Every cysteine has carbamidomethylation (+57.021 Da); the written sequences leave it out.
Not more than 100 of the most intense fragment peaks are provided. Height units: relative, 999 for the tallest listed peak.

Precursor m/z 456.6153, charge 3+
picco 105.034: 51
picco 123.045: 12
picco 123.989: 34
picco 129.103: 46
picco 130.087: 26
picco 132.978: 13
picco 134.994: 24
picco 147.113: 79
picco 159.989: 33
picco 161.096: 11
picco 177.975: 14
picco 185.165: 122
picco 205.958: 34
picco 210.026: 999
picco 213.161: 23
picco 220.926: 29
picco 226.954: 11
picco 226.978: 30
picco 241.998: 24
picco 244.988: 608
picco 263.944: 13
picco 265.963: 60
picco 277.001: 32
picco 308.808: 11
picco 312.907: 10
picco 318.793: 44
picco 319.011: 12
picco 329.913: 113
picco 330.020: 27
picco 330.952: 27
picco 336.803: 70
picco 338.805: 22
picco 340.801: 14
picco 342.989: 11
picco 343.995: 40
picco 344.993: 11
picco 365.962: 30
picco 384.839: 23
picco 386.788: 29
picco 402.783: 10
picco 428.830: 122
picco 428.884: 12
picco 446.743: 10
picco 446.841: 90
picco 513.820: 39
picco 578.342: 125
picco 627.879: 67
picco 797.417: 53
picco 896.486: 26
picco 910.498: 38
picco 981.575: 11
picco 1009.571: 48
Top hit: LVELRAPTELVK
Est. probability: 90%
Molecular formula: C62H110N16O18
Calculated mass: 1366.8184 Da
Explained intensity: 17%
Bonds covered: 5 of 11
Organism: Trypanosoma cruzi
Measured neutral mass: 1366.824 Da
Ion assignments:
  147.113 y1
  513.820 y9²⁺
  578.342 y10²⁺
  627.879 y11²⁺
  213.161 b2
  1009.571 b9
  129.103 y1-H2O
  130.087 y1-NH3
  185.165 a2
  981.575 a9

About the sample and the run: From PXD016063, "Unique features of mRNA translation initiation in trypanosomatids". Species in the dataset: Leishmania tarentolae and Trypanosoma cruzi strain CL Brener. Protease: trypsin. MS instrument: Q Exactive.